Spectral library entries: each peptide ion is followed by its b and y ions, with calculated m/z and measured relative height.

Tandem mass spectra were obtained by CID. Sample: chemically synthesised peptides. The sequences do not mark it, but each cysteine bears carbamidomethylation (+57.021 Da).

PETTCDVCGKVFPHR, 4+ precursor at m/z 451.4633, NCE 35
175.119 2 y1
205.119 5 y3²⁺
227.103 5 b2
278.653 2 y4²⁺
312.178 4 y2
328.150 4 b3
334.176 8 y8³⁺
367.199 26 y9³⁺
392.235 2 y6²⁺
405.541 3 y10³⁺
409.231 30 y3
420.746 15 y7²⁺
429.198 8 b4
458.885 1 y11³⁺
492.568 6 y12³⁺
500.761 100 y8²⁺
526.250 10 y13³⁺
543.578 1 b14³⁺
550.295 15 y9²⁺
556.299 5 y4
569.264 2 y14³⁺
574.739 3 b10²⁺
589.229 4 b5
607.809 23 y10²⁺
624.273 25 b11²⁺
655.367 3 y5
687.824 13 y11²⁺
697.808 4 b12²⁺
704.256 31 b6
738.348 2 y12²⁺
788.872 2 y13²⁺
803.324 3 b7
1148.471 1 b10

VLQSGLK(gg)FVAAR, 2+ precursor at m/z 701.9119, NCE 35
213.160 5 b2
246.156 19 y2
317.193 59 y3
341.218 17 b3
403.238 4 y6²⁺
416.262 30 y4
428.250 9 b4
459.780 5 y7²⁺
485.272 18 b5
488.290 5 y8²⁺
494.285 2 b8²⁺
531.806 9 y9²⁺
543.819 52 b9²⁺
563.330 89 y5
579.338 9 b10²⁺
595.836 55 y10²⁺
598.356 22 b6
614.856 59 b11²⁺
652.378 34 y11²⁺
805.468 83 y6
840.494 38 b7
918.552 38 y7
975.573 63 y8
987.562 16 b8
1062.605 100 y9
1086.631 42 b9
1157.668 28 b10
1190.664 19 y10
1228.705 26 b11

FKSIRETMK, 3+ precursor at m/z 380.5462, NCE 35
147.113 4 y1
276.171 6 b2
389.218 2 y6²⁺
431.743 3 b7²⁺
432.734 100 y7²⁺
496.781 41 y8²⁺

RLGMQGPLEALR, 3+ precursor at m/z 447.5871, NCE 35
175.119 6 y1
180.124 5 y3²⁺
244.645 7 y4²⁺
270.192 3 b2
288.203 11 y2
293.660 21 b5²⁺
322.171 34 b6²⁺
327.214 4 b3
349.713 100 y6²⁺
359.240 36 y3
370.697 14 b7²⁺
378.224 59 y7²⁺
427.239 43 b8²⁺
458.254 18 b4
488.283 53 y4
491.761 22 b9²⁺
527.279 15 b10²⁺
536.284 2 y10²⁺
583.821 9 b11²⁺
586.313 30 b5
601.367 14 y5
643.334 43 b6
698.420 30 y6
755.441 27 y7
853.471 3 b8

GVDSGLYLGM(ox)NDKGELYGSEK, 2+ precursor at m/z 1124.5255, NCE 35
420.209 19 y4
529.262 5 b6
583.272 19 y5
692.325 10 b7
696.356 19 y6
805.409 14 b8
860.398 19 y15²⁺
882.420 33 y8
916.940 5 y16²⁺
945.451 14 y17²⁺
988.967 100 y18²⁺
1010.515 43 y9
1046.481 10 y19²⁺
1238.536 14 b12
1239.585 19 y11
1366.631 5 b13
1386.621 10 y12
1443.642 52 y13
1552.695 10 b15
1556.726 24 y14
1665.779 14 b16
1719.789 10 y15
1828.842 10 b17

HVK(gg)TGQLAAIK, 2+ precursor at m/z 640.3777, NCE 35
237.135 26 b2
258.181 5 y5²⁺
260.197 9 y2
319.174 1 b5²⁺
331.234 11 y3
383.204 2 b6²⁺
401.245 5 y8²⁺
402.271 9 y4
439.746 4 b7²⁺
475.264 10 b8²⁺
479.272 15 b3
510.783 50 b9²⁺
515.355 12 y5
522.314 12 y9²⁺
567.325 26 b10²⁺
571.848 58 y10²⁺
580.320 15 b4
700.435 17 y7
765.400 11 b6
801.483 51 y8
878.484 10 b7
949.521 16 b8
1020.559 28 b9
1043.621 100 y9
1133.643 32 b10
1142.689 10 y10

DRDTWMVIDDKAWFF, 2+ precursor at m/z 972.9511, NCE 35
313.155 3 y2
387.162 7 b3
488.210 5 b4
499.234 3 y3
570.271 1 y4
674.289 14 b5
688.319 2 b11²⁺
698.366 17 y5
723.838 15 b12²⁺
729.350 18 y11²⁺
805.330 45 b6
813.393 33 y6
816.877 43 b13²⁺
837.387 4 y13²⁺
890.412 33 b14²⁺
904.398 92 b7
915.438 52 y14²⁺
928.420 18 y7
1017.482 100 b8
1041.504 17 y8
1132.509 65 b9
1140.572 8 y9
1247.536 36 b10
1271.613 5 y10
1375.631 18 b11
1446.668 15 b12
1457.692 2 y11
1558.740 4 y12
1632.748 2 b13

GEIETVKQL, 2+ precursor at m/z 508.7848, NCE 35
187.071 19 b2
244.166 4 y4²⁺
260.160 45 y2
300.155 27 b3
379.208 2 b7²⁺
388.255 91 y3
415.753 65 y7²⁺
429.198 42 b4
443.237 85 b8²⁺
480.274 4 y8²⁺
487.324 37 y4
530.246 16 b5
588.372 71 y5
629.314 100 b6
717.414 69 y6
757.409 40 b7
830.498 28 y7
885.468 82 b8

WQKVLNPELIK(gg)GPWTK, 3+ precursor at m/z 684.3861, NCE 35
248.160 3 y2
294.661 2 y5²⁺
315.145 6 b2
328.200 3 b5²⁺
385.221 3 b6²⁺
415.730 10 y6²⁺
434.240 4 y3
443.240 2 b3
472.272 16 y7²⁺
498.269 6 b8²⁺
528.814 15 y8²⁺
531.293 23 y4
542.309 3 b4
554.811 17 b9²⁺
588.314 100 y5
593.335 4 y9²⁺
611.353 10 b10²⁺
641.861 39 y10²⁺
655.393 6 b5
698.883 10 y11²⁺
732.422 45 b11²⁺
755.425 3 y12²⁺
760.933 6 b12²⁺
769.436 48 b6
804.959 5 y13²⁺
809.459 5 b13²⁺
830.452 50 y6
866.488 2 b7
869.007 38 y14²⁺
902.499 7 b14²⁺
933.036 6 y15²⁺
943.536 17 y7
953.023 17 b15²⁺
995.531 8 b8
1056.620 5 y8
1108.615 13 b9
1185.663 1 y9
1221.699 10 b10
1282.715 4 y10

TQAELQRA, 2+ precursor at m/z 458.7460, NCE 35
230.114 44 b2
246.156 8 y2
301.151 11 b3
374.215 12 y3
408.222 4 y7²⁺
414.222 15 b7²⁺
430.193 7 b4
487.299 16 y4
543.277 4 b5
616.341 22 y5
671.336 4 b6
687.378 100 y6